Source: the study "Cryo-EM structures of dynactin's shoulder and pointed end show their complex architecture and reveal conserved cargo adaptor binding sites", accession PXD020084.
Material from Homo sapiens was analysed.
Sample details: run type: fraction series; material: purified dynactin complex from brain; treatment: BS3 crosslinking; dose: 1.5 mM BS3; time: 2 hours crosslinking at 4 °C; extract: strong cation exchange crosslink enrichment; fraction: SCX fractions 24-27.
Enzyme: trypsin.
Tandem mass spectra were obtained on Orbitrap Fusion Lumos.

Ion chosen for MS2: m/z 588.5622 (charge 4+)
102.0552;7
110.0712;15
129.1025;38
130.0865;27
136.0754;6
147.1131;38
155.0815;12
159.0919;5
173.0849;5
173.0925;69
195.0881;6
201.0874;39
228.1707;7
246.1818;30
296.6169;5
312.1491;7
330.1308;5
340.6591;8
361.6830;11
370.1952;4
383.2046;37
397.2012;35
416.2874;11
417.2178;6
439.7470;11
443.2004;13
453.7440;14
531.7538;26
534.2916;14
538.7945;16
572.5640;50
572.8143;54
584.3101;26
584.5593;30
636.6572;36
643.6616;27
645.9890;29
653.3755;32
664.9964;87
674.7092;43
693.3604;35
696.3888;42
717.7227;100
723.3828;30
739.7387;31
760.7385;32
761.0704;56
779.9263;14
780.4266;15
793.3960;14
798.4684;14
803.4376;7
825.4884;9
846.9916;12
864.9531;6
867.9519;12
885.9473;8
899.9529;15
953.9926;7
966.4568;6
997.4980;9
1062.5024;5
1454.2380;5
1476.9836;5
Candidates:
  AEEHRGLLSIRYPM(ox)EHGIVK [0.99]
Modified residues: oxidation on M14 | Calculated mass: 2350.2216 Da | Precursor mass error: -0.8 ppm | Share of listed intensity explained: 67% | From protein: Alpha-centractin (ACTR1A, P61163) | Protein positions: 62-81 | Neutral mass: 2350.220 Da | Order not fixed by the main ion series: H4-R5, S9-E15
Fragment annotation: y18+++ = 717.7227; b17+++ = 664.9964; a2 = 173.0925; y19+++ isotope = 761.0704; p-CH4SO++++ isotope = 572.8143; p-CH4SO++++ = 572.5640; y17+++ = 674.7092; b2 = 201.0874; y1-H2O = 129.1025; y1 = 147.1131; b7++ = 397.2012; y19+++ = 760.7385; y12++ = 723.3828; p-NH3++++ isotope = 584.5593; y2 = 246.1818; b16+++ = 645.9890; y1-NH3 = 130.0865; p-NH3++++ = 584.3101; y13++ isotope = 780.4266; immonium H = 110.0712; b15++ = 899.9529; y13++ = 779.9263; b8++ = 453.7440; b7 = 793.3960; y4 = 416.2874; b6++ = 340.6591; b5++ = 312.1491; immonium E = 102.0552; y2-H2O = 228.1707; int HG = 195.0881; immonium Y = 136.0754; b3 = 330.1308